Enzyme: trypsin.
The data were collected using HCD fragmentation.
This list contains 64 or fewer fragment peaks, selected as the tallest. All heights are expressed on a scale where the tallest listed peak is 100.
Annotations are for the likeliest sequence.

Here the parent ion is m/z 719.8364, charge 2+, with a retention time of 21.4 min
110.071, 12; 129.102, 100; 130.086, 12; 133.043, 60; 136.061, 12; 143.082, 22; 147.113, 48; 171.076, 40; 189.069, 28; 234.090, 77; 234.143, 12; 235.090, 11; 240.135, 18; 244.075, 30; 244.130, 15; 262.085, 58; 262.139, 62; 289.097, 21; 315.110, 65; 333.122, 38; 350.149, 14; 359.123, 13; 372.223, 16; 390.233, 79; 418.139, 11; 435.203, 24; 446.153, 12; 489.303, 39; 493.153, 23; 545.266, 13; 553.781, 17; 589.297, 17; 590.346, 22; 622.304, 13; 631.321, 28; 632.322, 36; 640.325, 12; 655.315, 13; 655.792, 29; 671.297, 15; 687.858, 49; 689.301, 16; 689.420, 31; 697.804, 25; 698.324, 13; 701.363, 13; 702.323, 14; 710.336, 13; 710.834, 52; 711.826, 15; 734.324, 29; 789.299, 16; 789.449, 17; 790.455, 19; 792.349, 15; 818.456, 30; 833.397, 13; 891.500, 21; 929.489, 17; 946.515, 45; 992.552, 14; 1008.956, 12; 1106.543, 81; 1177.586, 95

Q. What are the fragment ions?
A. 147.113 [y1 +K], 262.139 [y2 +D], 390.233 [y3 +K], 489.303 [y4 +V], 689.420 [y6 +SI], 818.456 [y7 +E], 946.515 [y8 +Q], 1106.543 [y9 +C(cam)], 553.781 [y9++], 1177.586 [y10 +A], 589.297 [y10++], 262.085 [b2 +C(cam)T], 333.122 [b3 +A], 493.153 [b4 +C(cam)], 129.102 [y1-H2O], 130.086 [y1-NH3], 244.130 [y2-H2O], 372.223 [y3-H2O], 929.489 [y8-NH3], 545.266 [y9-NH3++], 244.075 [b2-H2O], 315.110 [b3-H2O], 133.043 [a1], 234.090 [a2], 710.834 [precursor-H2O++], 289.097 [internal C(cam)Q], 418.139 [internal C(cam)QE]

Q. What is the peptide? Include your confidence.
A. C(cam)TAC(cam)QESIVKDK, 99%